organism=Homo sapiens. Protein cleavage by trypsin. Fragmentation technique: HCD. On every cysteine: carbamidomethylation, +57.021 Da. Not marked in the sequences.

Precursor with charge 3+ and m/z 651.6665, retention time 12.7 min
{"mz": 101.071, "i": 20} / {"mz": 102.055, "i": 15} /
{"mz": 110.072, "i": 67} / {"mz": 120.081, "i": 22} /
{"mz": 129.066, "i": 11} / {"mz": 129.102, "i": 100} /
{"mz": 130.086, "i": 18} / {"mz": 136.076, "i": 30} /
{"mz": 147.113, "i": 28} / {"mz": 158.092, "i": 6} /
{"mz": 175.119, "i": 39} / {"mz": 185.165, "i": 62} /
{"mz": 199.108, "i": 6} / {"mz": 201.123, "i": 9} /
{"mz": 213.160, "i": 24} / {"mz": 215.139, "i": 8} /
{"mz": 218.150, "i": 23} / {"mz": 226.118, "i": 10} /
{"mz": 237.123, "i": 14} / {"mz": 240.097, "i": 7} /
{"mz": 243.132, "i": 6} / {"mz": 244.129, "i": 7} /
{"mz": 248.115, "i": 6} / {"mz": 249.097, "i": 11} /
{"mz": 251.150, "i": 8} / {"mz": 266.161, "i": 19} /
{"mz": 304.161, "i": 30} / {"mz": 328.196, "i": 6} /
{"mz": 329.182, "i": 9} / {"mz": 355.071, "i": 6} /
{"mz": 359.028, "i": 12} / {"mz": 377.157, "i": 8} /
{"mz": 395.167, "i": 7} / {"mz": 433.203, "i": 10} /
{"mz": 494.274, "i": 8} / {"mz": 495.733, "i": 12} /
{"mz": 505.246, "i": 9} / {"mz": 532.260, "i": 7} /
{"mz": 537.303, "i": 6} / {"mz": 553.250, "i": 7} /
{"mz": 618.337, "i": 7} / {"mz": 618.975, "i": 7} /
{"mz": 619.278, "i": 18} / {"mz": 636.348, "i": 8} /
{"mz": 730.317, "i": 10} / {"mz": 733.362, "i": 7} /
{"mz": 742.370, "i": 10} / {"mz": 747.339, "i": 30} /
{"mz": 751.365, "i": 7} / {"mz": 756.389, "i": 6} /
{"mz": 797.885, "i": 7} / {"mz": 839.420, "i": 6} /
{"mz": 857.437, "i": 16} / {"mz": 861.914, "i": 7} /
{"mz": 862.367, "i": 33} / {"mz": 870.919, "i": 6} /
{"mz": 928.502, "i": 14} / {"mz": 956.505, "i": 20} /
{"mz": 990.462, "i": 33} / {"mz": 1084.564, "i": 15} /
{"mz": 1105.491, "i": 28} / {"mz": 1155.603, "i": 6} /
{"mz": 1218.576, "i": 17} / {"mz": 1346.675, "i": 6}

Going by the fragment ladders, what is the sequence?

Charge 3+ and m/z 651.6665 put the neutral mass of the precursor at 1951.978 Da.

y ladder, read from the C-terminal end, beginning with water plus a proton (19.018):
y1 175.119: +156.101 = R
y2 304.161: +129.042 = E
y3 433.203: +129.042 = E
y4 619.278: +186.075 = W
y5 747.339: +128.061 = Q
y6 862.367: +115.028 = D
y7 990.462: +128.095 = K
y8 1105.491: +115.029 = a mass that would fit D
y9 1218.576: +113.085 = L/I
y10 1346.675: +128.099 = K
The gap from the last y ion to the whole peptide (MH+) is 606.31, which corresponds to a gap, left open

So far the sequence reads [gap 606.31]KL[gap 115.029]KDQWEER, with masses in place of the unread parts. I and L are not distinguished.

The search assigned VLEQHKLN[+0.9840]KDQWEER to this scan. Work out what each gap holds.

606.31 = VLEQH (calculated 606.313)
115.029 = N[+0.9840] (calculated 115.027)
The whole peptide comes to 1951.975 Da, against 1951.978 measured.

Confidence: high, 99%
Matched peaks: 101.071: imm(Q) | 102.055: imm(E) | 110.072: imm(H) | 158.092: y1-NH3 | 175.119: y1 | 185.165: a2 | 213.160: b2 | 215.139: int LE-CO | 243.132: int LE | 244.129: int N[+0.9840]K | 266.161: int HK | 304.161: y2 | 377.157: int EQH-H2O | 395.167: int EQH | 433.203: y3 | 494.274: int HKLN[+0.9840] | 495.733: y7^2+ | 537.303: b9-H2O^2+ | 553.250: y8^2+ | 619.278: y4 | 730.317: y5-NH3 | 733.362: y11-H2O^2+ | 742.370: y11^2+ | 747.339: y5 | 797.885: y12-NH3^2+ | 861.914: y13-H2O^2+ | 862.367: y6 | 870.919: y13^2+ | 990.462: y7 | 1105.491: y8 | 1218.576: y9 | 1346.675: y10